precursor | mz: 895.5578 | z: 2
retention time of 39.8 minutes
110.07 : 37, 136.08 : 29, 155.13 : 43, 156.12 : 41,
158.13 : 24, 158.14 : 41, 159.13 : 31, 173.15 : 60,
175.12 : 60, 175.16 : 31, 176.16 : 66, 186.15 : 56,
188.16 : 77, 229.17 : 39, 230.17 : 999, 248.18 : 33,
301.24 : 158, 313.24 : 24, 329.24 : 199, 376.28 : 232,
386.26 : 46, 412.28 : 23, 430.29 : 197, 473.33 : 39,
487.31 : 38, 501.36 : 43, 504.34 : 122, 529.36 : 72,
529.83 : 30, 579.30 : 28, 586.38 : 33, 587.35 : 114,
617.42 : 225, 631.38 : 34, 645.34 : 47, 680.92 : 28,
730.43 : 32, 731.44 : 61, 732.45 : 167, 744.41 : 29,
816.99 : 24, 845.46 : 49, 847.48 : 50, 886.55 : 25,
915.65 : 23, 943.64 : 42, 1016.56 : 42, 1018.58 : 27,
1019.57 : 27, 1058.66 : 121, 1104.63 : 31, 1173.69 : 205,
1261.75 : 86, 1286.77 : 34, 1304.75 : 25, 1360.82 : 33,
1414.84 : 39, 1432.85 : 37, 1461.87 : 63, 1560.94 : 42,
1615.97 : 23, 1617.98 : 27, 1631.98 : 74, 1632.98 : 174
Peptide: [+229.1629]-VTVGK[+229.1629]DDIQK[+229.1629]
Confidence: 99%
Next best: none in contention
Modifications: a TMT 6/10/11-plex tag on the N-terminus, a TMT 6/10/11-plex tag on K5 and a TMT 6/10/11-plex tag on K10; Molecular formula: C71[13C]12H143N16[15N]3O23; Monoisotopic mass: 1789.0918 Da; Precursor error: +5.2 ppm; Explained intensity: 71%; Protein's organism: Mus musculus; Measured neutral mass: 1789.101 Da; Stretches of unproven order: none
Peak identities:
- y1, 376.28
- y2, 504.34
- y3, 617.42
- y4, 732.45
- y5, 847.48
- y7, 1261.75
- y7++, 631.38
- y8, 1360.82
- y8++, 680.92
- y9, 1461.87
- y9++, 731.44
- b1, 329.24
- b2, 430.29
- b3, 529.36
- b4, 586.38
- b5, 943.64
- b6, 1058.66
- b6++, 529.83
- b7, 1173.69
- b7++, 587.35
- b8, 1286.77
- b9, 1414.84
- y2-NH3, 487.31
- b2-H2O, 412.28
- a1, 301.24
- a3, 501.36
- a5, 915.65
- prec-H2O++, 886.55
- GK[+229.1629]DD internal, 645.34
- whole tag, 230.17

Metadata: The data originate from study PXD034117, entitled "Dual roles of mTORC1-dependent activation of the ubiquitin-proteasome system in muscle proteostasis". Derived from Mus musculus. Recorded for this sample: material: skeletal muscle. The proteins had been digested by trypsin. Source instrument: Q Exactive HF.